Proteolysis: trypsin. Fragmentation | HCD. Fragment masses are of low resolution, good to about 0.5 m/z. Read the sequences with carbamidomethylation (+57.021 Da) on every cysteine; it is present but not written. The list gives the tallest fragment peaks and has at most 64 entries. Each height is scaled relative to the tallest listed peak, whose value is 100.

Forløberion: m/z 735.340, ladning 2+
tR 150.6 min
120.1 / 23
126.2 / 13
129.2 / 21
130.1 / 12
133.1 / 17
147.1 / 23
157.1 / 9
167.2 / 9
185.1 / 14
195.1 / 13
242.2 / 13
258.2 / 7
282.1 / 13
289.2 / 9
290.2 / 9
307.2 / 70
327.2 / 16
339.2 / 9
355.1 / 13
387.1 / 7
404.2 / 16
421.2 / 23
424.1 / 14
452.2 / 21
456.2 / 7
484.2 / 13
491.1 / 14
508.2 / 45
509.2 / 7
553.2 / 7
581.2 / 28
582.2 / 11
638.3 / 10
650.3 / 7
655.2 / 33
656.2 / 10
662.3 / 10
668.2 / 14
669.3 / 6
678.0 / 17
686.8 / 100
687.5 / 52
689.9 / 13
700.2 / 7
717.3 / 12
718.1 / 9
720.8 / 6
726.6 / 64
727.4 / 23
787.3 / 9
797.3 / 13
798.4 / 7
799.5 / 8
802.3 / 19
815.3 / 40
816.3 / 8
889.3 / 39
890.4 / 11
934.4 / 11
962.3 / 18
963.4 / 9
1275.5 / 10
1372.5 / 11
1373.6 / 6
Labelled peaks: 147.1 (y1 +K); 307.2 (y2 +C); 421.2 (y3 +N); 508.2 (y4 +S); 655.2 (y5 +F); 802.3 (y6 +F); 889.3 (y7 +S); 1275.5 (y11); 1372.5 (y12 +P); 686.8 (y12(2+)); 195.1 (b2 +PP); 282.1 (b3 +S); 339.2 (b4 +G); 452.2 (b5 +L); 581.2 (b6 +E); 668.2 (b7 +S); 815.3 (b8 +F); 962.3 (b9 +F); 404.2 (y3-NH3); 491.1 (y4-NH3); 650.3 (b7-H2O); 797.3 (b8-H2O); 167.2 (a2); 424.1 (a5); 553.2 (a6); 787.3 (a8); 934.4 (a9); 638.3 (y5-NH3 or y11(2+)); 726.6 (prec-H2O(2+)); 120.1 (imm. F); 509.2 (y4 isotope); 582.2 (b6 isotope); 656.2 (y5 isotope); 669.3 (b7 isotope); 798.4 (b8-H2O isotope); 816.3 (b8 isotope); 890.4 (y7 isotope); 963.4 (b9 isotope); 1373.6 (y12 isotope)
Suggested sequence: PPSGLESFFSNCK (99%)
Mods: only the fixed ones | Calculated mass: 1468.6657 Da | Bond coverage: 12 of 12 | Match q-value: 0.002 | Observed mass: 1468.665 Da | Order not shown by the fragments: none